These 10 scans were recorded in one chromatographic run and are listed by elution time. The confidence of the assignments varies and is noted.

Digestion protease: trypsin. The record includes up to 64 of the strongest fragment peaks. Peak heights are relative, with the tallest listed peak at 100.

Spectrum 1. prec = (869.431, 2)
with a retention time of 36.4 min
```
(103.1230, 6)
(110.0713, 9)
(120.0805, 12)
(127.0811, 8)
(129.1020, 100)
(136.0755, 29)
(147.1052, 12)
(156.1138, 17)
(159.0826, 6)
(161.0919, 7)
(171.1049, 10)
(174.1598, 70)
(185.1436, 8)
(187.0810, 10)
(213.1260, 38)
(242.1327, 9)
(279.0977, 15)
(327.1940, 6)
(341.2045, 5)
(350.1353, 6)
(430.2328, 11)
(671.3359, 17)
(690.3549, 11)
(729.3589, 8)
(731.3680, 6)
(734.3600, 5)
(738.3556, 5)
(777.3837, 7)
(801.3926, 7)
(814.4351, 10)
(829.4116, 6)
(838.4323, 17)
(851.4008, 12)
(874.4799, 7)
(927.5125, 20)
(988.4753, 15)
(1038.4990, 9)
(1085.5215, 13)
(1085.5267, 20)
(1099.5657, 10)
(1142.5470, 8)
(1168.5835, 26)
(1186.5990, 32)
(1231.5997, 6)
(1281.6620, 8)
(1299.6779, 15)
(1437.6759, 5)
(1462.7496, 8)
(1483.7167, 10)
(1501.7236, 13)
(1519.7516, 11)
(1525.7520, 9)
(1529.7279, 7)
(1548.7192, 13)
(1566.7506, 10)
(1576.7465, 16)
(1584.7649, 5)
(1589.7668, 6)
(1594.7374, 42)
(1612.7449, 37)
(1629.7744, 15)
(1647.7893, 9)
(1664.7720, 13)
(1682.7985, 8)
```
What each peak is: 136.0755 Imm-Y; 161.0919 y2; 814.4351 b7; 927.5125 b8; 1099.5657 b10; 1168.5835 b11-18; 1186.5990 b11; 1281.6620 b12-18; 1299.6779 b12; 1462.7496 b13
Suggested sequence: KVLENTEIGDSIYDAA
Est. probability: 90%
Molecular formula: C75H120N18O29 | Intensity explained: 18% | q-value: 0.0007 | Residues the ladder does not order: K1-E7, G9-D10

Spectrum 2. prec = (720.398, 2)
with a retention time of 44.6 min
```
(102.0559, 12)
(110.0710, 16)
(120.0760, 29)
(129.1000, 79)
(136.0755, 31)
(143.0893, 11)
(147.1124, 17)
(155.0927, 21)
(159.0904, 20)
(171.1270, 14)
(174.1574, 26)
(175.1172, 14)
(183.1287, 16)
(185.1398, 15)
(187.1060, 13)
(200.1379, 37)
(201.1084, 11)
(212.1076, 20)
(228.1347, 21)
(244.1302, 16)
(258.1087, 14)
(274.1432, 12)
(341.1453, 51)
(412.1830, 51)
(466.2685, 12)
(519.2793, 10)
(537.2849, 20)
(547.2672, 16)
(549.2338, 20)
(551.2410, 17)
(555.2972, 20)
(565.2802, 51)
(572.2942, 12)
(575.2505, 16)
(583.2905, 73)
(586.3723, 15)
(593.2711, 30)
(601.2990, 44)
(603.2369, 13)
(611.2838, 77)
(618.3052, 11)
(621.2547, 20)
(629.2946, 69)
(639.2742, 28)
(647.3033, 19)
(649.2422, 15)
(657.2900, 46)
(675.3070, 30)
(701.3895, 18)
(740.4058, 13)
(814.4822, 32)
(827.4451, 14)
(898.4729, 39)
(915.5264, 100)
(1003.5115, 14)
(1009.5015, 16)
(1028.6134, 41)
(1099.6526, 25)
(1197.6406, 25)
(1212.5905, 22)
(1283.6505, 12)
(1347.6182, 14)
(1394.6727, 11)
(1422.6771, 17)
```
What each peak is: 102.0559 Imm-E; 175.1172 y1; 258.1087 internal GEA; 341.1453 b4; 412.1830 b5; 586.3723 y5; 701.3895 y6; 814.4822 y7; 915.5264 y8; 1028.6134 y9; 1099.6526 y10
Suggested sequence: [+26.0157]-AGGEAITLDQLAVR
Est. probability: 85%
Intensity explained: 22% | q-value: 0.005 | Residues the ladder does not order: A1-E4, Q10-V13

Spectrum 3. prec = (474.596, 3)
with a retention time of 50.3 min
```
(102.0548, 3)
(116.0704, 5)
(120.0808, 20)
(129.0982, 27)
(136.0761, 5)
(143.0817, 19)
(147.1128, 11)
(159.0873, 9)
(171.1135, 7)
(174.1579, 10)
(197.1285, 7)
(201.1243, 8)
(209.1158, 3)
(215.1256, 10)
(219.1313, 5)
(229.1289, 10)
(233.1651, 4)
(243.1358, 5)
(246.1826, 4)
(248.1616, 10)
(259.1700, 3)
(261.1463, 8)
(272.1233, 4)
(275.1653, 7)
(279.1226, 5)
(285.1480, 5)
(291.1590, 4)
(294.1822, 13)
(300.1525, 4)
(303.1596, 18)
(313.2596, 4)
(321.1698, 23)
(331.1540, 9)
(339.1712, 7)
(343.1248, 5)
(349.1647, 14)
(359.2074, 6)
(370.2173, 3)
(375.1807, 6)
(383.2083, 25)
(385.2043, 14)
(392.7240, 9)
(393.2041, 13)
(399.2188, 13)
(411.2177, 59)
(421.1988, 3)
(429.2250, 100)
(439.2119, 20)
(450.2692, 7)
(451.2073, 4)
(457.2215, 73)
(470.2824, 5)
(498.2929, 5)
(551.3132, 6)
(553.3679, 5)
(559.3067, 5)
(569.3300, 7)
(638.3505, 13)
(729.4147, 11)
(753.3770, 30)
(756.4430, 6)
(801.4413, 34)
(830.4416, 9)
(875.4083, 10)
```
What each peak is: 120.0808 Imm-F; 147.1128 y1; 171.1135 b2; 197.1285 y3(2+); 294.1822 y2; 385.2043 b4; 450.2692 y4; 498.2929 b5; 551.3132 y5; 569.3300 b6; 638.3505 y6; 753.3770 y7
Suggested sequence: LGVDIAVDSTGVFK at M+1
Est. probability: 99%
Molecular formula: C64H105N15O21 | Intensity explained: 17% | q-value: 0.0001 | Residues the ladder does not order: L1-G2, V3-D4

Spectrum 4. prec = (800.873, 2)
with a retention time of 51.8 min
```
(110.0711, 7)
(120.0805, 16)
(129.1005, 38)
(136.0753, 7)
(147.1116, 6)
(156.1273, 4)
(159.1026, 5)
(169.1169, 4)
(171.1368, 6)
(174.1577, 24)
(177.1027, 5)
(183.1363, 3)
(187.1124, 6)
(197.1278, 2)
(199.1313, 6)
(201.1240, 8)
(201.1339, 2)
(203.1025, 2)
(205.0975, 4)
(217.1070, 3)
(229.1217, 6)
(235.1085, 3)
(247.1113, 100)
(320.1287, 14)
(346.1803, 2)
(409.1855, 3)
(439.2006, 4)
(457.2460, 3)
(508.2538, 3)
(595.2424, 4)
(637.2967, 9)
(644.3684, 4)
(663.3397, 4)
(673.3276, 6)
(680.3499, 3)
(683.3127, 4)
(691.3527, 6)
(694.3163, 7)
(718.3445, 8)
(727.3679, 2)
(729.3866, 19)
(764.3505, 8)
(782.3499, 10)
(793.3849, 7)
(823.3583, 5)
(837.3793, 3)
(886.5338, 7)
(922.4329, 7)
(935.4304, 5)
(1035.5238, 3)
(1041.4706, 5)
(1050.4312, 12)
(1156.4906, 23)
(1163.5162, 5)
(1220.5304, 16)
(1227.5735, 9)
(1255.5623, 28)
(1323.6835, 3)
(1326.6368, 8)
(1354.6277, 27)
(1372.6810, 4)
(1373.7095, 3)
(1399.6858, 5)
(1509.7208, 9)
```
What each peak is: 110.0711 Imm-H; 120.0805 Imm-F; 177.1027 a2; 197.1278 internal VP; 205.0975 b2; 247.1113 y2; 320.1287 b3; 346.1803 y3; 409.1855 internal GHDV; 718.3445 b7; 1041.4706 b10; 1156.4906 b11; 1227.5735 a12; 1255.5623 b12; 1326.6368 a13; 1354.6277 b13
Suggested sequence: GFDIEGVEGHDVVPM
Est. probability: 99%
Molecular formula: C70H105N17O24S | Intensity explained: 44% | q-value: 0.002 | Residues the ladder does not order: G1-F2, I4-V7, E8-H10, P14-M15

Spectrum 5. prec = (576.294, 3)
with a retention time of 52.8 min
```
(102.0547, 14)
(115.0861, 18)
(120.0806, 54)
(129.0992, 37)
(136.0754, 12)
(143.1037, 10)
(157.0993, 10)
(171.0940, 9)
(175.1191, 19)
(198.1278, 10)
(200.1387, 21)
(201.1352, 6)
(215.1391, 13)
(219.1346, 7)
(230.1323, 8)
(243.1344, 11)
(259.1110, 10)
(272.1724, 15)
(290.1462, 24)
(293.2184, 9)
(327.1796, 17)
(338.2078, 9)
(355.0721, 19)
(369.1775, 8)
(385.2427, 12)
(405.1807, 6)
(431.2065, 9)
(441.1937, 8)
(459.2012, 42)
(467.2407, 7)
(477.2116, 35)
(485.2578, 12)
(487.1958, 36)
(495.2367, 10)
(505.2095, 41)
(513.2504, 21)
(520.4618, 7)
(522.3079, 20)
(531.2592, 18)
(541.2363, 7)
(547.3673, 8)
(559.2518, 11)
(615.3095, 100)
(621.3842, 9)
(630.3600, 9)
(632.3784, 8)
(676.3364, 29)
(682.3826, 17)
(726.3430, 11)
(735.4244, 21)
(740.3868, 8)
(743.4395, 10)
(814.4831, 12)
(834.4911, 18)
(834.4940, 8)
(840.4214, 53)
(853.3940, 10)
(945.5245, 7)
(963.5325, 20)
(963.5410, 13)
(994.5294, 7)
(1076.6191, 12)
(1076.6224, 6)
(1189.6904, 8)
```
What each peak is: 120.0806 Imm-F; 175.1191 y1; 200.1387 a2; 290.1462 y2; 615.3095 y5; 726.3430 y6-17; 740.3868 b7; 840.4214 y7
Suggested sequence: NLVQN[+0.9840]GLFPQPLDDR
Est. probability: 65%
Alternatives: N[+0.9840]LVQNGLFPQPLDDR, 15%
The fragments leave the site open.

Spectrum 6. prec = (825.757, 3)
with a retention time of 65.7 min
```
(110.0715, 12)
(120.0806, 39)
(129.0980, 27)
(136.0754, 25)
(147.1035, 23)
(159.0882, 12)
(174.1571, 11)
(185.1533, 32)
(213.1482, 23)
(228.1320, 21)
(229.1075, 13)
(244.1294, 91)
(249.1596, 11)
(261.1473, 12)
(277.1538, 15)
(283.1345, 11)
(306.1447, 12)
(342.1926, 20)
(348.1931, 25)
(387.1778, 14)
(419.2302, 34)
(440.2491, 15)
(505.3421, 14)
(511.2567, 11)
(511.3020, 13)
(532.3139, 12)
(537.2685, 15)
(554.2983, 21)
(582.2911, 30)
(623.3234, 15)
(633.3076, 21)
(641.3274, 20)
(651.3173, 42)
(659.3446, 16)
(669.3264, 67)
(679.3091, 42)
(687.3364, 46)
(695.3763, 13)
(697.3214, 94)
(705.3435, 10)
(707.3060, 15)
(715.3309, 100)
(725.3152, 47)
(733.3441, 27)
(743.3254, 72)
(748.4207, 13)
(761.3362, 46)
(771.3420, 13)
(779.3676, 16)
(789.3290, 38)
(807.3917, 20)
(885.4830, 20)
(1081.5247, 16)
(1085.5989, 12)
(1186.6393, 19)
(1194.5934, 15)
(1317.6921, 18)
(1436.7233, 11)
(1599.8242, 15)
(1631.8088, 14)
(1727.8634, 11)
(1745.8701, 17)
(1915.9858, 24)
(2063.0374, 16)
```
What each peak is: 110.0715 Imm-H; 120.0806 Imm-F; 228.1320 b2; 659.3446 y12(2+); 748.4207 y7; 885.4830 y8; 1085.5989 y10; 1186.6393 y11; 1317.6921 y12; 1599.8242 y15-17; 1727.8634 b16; 1745.8701 y16; 1915.9858 y18; 2063.0374 y19
Suggested sequence: INNAFGIEEGLMTTVHSITATQK
Est. probability: 90%
Molecular formula: C107H175N29O36S | Intensity explained: 16% | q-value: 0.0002 | Residues the ladder does not order: I1-N2, N3-A4, G6-I7, E8-L11, T14-V15, S17-K23

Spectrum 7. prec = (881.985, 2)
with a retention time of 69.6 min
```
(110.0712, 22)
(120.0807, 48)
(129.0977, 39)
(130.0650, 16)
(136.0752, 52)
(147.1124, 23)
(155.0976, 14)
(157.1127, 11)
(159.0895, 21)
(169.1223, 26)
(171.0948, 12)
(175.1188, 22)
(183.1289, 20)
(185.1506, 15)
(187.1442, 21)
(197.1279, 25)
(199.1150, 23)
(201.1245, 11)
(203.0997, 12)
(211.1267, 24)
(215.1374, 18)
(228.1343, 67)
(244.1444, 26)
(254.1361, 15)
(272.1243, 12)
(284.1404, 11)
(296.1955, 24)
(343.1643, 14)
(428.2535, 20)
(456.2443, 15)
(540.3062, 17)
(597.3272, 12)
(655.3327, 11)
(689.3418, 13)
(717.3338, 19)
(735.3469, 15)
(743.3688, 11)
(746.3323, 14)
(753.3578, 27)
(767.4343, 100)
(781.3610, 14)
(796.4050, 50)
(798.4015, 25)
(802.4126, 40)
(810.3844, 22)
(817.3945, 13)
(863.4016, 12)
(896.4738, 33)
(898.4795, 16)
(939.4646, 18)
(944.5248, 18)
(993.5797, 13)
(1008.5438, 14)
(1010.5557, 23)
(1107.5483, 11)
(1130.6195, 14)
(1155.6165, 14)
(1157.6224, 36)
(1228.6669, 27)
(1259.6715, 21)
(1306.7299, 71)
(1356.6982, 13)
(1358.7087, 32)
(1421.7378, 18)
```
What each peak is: 147.1124 y1; 228.1343 b2; 428.2535 y4; 456.2443 b4; 540.3062 internal PESLI; 767.4343 y7; 993.5797 y9; 1306.7299 y12; 1421.7378 y13
Suggested sequence: LNIDPESLIPELPSPK at M+1
Est. probability: 75%

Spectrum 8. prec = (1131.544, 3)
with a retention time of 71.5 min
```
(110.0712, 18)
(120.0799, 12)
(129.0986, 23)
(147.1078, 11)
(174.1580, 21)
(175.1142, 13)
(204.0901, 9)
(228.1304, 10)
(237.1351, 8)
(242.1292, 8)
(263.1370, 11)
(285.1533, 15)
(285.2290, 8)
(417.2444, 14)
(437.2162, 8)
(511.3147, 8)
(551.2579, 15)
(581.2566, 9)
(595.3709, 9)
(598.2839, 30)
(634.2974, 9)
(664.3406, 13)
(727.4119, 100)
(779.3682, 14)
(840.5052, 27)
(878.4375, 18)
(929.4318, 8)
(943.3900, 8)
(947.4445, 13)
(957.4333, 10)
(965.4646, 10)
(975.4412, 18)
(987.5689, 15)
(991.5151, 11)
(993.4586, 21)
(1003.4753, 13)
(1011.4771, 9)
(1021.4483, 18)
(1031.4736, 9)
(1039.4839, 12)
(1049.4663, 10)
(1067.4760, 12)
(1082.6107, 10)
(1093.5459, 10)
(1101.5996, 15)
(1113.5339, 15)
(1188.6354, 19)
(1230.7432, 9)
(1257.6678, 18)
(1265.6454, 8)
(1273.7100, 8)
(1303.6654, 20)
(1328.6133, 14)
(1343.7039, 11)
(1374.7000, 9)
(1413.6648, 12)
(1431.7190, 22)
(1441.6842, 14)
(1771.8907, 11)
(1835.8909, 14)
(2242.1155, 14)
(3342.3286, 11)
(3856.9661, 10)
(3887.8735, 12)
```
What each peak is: 110.0712 Imm-H; 120.0799 Imm-F; 285.1533 b3; 417.2444 y3; 727.4119 y6; 840.5052 y7; 987.5689 y8; 1101.5996 y9; 1188.6354 y10; 1303.6654 y11; 1328.6133 b12; 1374.7000 y12; 1431.7190 y13; 1441.6842 b13
Suggested sequence: GINLAAMFDHEEIGSSSAQGADSNFLPNVLER at M+3
Est. probability: 90%
Molecular formula: C145H225N41O51S | Intensity explained: 34% | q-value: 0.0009 | Residues the ladder does not order: G1-N3, L4-E12, G14-Q19, P27-V29, L30-R32

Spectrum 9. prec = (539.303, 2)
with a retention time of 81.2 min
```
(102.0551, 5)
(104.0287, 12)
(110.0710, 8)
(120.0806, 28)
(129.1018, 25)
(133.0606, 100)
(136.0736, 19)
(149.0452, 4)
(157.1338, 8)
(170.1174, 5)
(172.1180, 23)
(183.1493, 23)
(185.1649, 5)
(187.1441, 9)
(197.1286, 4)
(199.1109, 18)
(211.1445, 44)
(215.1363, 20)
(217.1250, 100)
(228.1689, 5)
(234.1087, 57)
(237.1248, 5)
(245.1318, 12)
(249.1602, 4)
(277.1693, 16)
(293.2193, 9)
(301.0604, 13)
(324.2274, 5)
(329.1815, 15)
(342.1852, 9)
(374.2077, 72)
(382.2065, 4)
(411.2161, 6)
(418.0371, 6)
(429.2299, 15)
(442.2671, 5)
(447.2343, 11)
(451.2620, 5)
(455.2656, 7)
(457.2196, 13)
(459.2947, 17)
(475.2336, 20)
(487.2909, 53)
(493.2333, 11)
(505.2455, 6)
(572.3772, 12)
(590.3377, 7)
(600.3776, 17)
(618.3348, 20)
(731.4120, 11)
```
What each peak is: 133.0606 y1; 136.0736 Imm-Y; 234.1087 y2; 245.1318 b2; 324.2274 internal LPL; 329.1815 y3-18; 342.1852 b3; 374.2077 internal PLY; 442.2671 y4-18; 455.2656 b4; 487.2909 internal LPLY; 590.3377 a5; 600.3776 internal PLYLL; 618.3348 b5; 731.4120 b6
Suggested sequence: MLPLYLLTN
Est. probability: 99%
Molecular formula: C51H84N10O13S | Intensity explained: 44% | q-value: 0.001 | Residues the ladder does not order: M1-L2

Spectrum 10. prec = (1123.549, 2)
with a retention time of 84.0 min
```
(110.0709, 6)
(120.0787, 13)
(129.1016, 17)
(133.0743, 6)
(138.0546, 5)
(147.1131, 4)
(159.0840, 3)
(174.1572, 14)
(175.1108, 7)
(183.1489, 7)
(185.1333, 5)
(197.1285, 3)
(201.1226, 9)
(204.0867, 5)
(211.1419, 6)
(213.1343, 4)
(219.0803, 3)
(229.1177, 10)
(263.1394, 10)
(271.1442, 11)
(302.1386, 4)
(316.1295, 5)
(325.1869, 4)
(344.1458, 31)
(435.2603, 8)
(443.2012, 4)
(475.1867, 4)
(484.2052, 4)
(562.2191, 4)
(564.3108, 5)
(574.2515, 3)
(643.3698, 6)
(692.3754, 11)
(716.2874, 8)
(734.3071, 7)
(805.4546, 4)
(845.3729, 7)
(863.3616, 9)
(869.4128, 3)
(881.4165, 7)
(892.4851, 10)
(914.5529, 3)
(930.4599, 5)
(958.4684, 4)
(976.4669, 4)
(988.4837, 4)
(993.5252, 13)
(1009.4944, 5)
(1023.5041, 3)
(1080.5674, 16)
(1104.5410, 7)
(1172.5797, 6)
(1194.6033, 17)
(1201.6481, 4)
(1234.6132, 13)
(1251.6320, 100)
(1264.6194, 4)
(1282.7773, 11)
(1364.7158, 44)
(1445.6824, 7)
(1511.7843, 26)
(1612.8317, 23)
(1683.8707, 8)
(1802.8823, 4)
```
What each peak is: 120.0787 Imm-F; 201.1226 a2; 219.0803 internal MS; 229.1177 b2; 344.1458 b3; 475.1867 b4; 562.2191 b5; 564.3108 y4; 692.3754 y5; 716.2874 b7-18; 734.3071 b7; 805.4546 y6; 863.3616 b8-18; 892.4851 y7; 993.5252 y8; 1080.5674 y9; 1194.6033 y10; 1234.6132 y11-17; 1251.6320 y11; 1364.7158 y12; 1511.7843 y13; 1612.8317 y14; 1683.8707 y15
Suggested sequence: DLDMSATFIGNSTSIQELFR at M+1
Est. probability: 99%
Molecular formula: C97H153N25O34S | Intensity explained: 62% | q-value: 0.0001 | Residues the ladder does not order: D1-L2, E17-R20